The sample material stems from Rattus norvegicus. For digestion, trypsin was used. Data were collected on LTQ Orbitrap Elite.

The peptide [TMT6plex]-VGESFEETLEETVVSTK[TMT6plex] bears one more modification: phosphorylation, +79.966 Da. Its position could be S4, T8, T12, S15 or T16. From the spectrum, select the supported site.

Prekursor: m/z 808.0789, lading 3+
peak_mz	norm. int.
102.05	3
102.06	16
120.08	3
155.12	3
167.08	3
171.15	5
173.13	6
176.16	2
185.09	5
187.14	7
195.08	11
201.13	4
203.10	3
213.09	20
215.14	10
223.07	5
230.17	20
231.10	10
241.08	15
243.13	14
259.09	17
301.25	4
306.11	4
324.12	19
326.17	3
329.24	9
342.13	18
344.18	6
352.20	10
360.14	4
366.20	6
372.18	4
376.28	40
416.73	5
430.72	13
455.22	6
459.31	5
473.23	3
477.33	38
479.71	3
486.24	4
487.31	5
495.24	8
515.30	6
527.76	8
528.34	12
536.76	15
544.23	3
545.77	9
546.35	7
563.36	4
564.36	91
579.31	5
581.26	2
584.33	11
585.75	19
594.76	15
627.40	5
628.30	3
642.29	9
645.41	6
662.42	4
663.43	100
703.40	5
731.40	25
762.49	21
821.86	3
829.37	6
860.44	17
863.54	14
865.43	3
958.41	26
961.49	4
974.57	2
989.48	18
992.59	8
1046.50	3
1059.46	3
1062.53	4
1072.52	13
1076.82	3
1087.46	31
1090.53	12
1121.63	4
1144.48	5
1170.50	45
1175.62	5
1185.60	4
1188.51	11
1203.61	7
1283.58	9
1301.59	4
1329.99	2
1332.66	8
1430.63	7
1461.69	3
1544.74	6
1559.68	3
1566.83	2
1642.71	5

Assigned site S4: [TMT6plex]-VGES[Phospho]FEETLEETVVSTK[TMT6plex]. b5 at 829.37, b6 at 958.41 and b7 at 1087.46 can be matched with the modification on S4, but not with it on T8. Checked against y6 at 863.54, b6 at 958.41 and b7 at 1087.46: S4 fits, no fit for T12. ion(s): y3 at 564.36, y4 at 663.43 and b7 at 1087.46 | fits: S4 | does not fit: S15.

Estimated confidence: 99%
Ion assignments:
  102.06 immonium E
  120.08 immonium F
  173.13 TV-CO internal
  187.14 TL-CO internal
  201.13 TV internal
  203.10 ET-CO internal
  213.09 ET-H2O internal
  215.14 TL internal
  230.17 cleaved tag
  231.10 ET internal
  241.08 EE-H2O internal
  243.13 LE internal
  259.09 EE internal
  301.25 a1
  326.17 ETL-H2O internal
  329.24 b1
  342.13 EET-H2O internal
  344.18 ETL internal
  360.14 EET internal
  372.18 LEE internal
  376.28 y1
  459.31 y2-H2O
  473.23 EETL internal
  477.33 y2
  487.31 a3
  515.30 b3
  546.35 y3-H2O
  564.36 y3
  584.33 b4-H3PO4
  645.41 y4-H2O
  663.43 y4
  731.40 b5-H3PO4
  762.49 y5
  829.37 b5
  860.44 b6-H3PO4
  863.54 y6
  958.41 b6
  974.57 y7-H2O
  989.48 b7-H3PO4
  992.59 y7
  1059.46 a7
  1087.46 b7
  1090.53 b8-H3PO4
  1121.63 y8
  1170.50 b8-H2O
  1188.51 b8
  1203.61 b9-H3PO4
  1283.58 b9-H2O
  1301.59 b9
  1332.66 b10-H3PO4
  1430.63 b10
  1461.69 b11-H3PO4
  1559.68 b11
  1642.71 b12-H2O